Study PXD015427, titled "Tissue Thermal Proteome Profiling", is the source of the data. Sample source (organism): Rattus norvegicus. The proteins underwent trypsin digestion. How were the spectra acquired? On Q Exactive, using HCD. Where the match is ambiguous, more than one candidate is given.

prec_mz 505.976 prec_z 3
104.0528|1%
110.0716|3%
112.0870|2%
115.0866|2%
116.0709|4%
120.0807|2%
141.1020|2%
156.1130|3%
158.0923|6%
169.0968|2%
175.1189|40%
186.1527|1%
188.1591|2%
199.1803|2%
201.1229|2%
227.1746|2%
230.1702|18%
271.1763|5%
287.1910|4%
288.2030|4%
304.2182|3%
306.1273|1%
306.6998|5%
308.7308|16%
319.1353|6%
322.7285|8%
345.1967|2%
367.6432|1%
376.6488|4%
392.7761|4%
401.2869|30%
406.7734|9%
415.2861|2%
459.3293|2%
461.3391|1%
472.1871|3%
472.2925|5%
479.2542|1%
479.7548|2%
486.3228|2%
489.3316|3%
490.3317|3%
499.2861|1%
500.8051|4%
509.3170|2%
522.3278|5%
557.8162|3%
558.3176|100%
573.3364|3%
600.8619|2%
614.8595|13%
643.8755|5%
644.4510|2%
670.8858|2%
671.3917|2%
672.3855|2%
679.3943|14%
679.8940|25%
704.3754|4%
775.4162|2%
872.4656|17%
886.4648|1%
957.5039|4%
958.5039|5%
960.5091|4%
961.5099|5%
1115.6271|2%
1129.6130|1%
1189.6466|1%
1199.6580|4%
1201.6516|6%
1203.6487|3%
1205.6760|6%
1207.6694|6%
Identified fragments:
* 104.0528 = imm. M
* 112.0870 = imm. R-NH3
* 141.1020 = internal PA-CO
* 158.0923 = y(1)-NH3
* 169.0968 = internal PA
* 175.1189 = y(1)
* 199.1803 = internal II-CO
* 227.1746 = internal II
* 230.1702 = whole tag
* 271.1763 = y(2)-NH3
* 287.1910 = b(1)
* 288.2030 = y(2)
* 322.7285 = b(2)^2
* 401.2869 = y(3)
* 406.7734 = b(4)^2
* 472.1871 = internal PAMGD
* 472.2925 = b(5)^2
* 499.2861 = y(4)-NH3
* 500.8051 = b(6)^2
* 558.3176 = b(7)^2
* 573.3364 = y(5)
* 614.8595 = b(8)^2
* 644.4510 = b(2)
* 704.3754 = y(6)
* 775.4162 = y(7)
* 872.4656 = y(8)
* 1115.6271 = b(7)
What it could be:
  [+229.1629]-GK[+229.1629]PAMGDIIR - 99%
Calculated mass: 1514.9009 Da
Matched intensity: 61%
Cleavages seen: 9 of 9
Order not fixed by the main ion series: none